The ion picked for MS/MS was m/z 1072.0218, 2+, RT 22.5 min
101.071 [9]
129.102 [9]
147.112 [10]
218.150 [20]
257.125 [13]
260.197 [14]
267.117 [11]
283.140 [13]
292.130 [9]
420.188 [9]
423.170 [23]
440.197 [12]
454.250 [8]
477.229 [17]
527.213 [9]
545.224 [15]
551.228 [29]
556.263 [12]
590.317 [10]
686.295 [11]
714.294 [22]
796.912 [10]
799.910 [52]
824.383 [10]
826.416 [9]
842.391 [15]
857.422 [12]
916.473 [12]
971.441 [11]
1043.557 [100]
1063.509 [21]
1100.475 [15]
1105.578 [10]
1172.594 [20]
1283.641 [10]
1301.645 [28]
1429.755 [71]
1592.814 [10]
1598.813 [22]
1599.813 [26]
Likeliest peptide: MYQQYPVQSKEDEASVLK
Certainty: 0.90
Alternatives: nothing close
Formula: C94H147N23O32S; Precursor mass error: -0.6 ppm; Intensity explained: 36%; Backbone bonds with an ion: 6 of 17; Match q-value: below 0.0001; Protein match: Uncharacterized protein (Celly_0893, F0RDH7); Position in protein: 125-142
Fragment assignments:
101.071 [9] <imm(Q)>
129.102 [9] <y1-18>
147.112 [10] <y1>
218.150 [20] <?>
257.125 [13] <?>
260.197 [14] <y2>
267.117 [11] <a2>
283.140 [13] <?>
292.130 [9] <?>
420.188 [9] <YQQ internal>
423.170 [23] <b3>
440.197 [12] <?>
454.250 [8] <?>
477.229 [17] <?>
527.213 [9] <?>
545.224 [15] <?>
551.228 [29] <b4>
556.263 [12] <?>
590.317 [10] <?>
686.295 [11] <a5>
714.294 [22] <b5>
796.912 [10] <y14^2>
799.910 [52] <?>
824.383 [10] <?>
826.416 [9] <?>
842.391 [15] <?>
857.422 [12] <?>
916.473 [12] <?>
971.441 [11] <?>
1043.557 [100] <?>
1063.509 [21] <precursor-17^2>
1100.475 [15] <?>
1105.578 [10] <y10>
1172.594 [20] <?>
1283.641 [10] <?>
1301.645 [28] <?>
1429.755 [71] <y13>
1592.814 [10] <y14>
1598.813 [22] <?>
1599.813 [26] <?>

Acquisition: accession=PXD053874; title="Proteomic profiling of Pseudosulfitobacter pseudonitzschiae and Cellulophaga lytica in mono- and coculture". Species in the dataset: Cellulophaga lytica and Pseudosulfitobacter pseudonitzschiae. Conditions of this sample: material: cells from agar colonies; medium: RMAR agar (1.2% agar). Protein cleavage by trypsin. The measurements used Orbitrap Exploris 480 as the mass spectrometer and HCD for fragmentation.